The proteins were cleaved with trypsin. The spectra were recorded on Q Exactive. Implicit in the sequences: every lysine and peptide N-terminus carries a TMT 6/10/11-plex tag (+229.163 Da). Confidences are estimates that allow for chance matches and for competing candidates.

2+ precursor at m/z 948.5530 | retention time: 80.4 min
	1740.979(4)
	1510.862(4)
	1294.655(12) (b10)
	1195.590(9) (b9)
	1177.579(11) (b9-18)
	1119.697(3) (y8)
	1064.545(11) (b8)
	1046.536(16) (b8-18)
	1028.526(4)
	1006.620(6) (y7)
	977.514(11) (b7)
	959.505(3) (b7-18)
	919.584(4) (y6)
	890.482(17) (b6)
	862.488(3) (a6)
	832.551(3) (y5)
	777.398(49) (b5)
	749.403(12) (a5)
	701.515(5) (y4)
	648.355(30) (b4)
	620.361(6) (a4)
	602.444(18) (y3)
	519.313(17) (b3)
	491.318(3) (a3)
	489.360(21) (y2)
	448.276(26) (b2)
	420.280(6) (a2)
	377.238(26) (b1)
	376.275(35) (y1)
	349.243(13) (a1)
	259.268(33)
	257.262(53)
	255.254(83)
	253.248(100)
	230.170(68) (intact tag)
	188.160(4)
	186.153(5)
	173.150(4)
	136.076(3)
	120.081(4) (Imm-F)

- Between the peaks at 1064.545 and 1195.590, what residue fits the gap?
  gap=131.045; residue=methionine (M); residue mass=131.040

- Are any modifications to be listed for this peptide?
  No, none to report.

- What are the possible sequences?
  1. FAAEEISSMVLIK, 99%

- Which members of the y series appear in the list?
  y1, y2, y3, y4, y5, y6, y7 and y8.

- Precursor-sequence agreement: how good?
  Referenced to the computed m/z of 948.5495, the error is +3.7 ppm.